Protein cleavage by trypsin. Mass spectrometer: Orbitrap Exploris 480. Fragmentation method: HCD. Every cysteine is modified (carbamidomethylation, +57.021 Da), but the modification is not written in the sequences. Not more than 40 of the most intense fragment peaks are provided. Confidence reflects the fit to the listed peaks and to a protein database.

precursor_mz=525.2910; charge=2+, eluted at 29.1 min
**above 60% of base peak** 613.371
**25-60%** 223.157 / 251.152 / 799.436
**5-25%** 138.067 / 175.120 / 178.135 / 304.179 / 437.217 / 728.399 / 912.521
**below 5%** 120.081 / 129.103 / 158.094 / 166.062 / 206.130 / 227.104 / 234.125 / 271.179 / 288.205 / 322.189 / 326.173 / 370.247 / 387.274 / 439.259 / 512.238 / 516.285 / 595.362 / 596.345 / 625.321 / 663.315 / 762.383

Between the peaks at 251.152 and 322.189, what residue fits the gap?
gap=71.037; residue=alanine (A); residue mass=71.037

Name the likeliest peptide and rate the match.
HLADPEVLR
P(correct): 0.99

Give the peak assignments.
158.09 -> y1-17 | 175.12 -> y1 | 223.16 -> a2 | 227.10 -> int PE | 251.15 -> b2 | 271.18 -> y2-17 | 288.21 -> y2 | 304.18 -> b3-18 | 322.19 -> b3 | 326.17 -> int PEV | 370.25 -> y3-17 | 387.27 -> y3 | 437.22 -> b4 | 439.26 -> int PEVL | 516.29 -> parent-18^2 | 595.36 -> y5-18 | 596.35 -> y5-17 | 613.37 -> y5 | 663.32 -> b6 | 728.40 -> y6 | 762.38 -> b7 | 799.44 -> y7 | 912.52 -> y8

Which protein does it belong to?
Ankyrin repeat domain-containing protein 17 isoform X1 (LOC113496677, A0A7E5VUF2), residues 129 to 137.

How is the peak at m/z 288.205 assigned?
The m/z 288.205 peak is y2, meaning the last 2 residues (LR), charge 1+.

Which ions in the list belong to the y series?
y1, y2, y3, y5, y6, y7 and y8.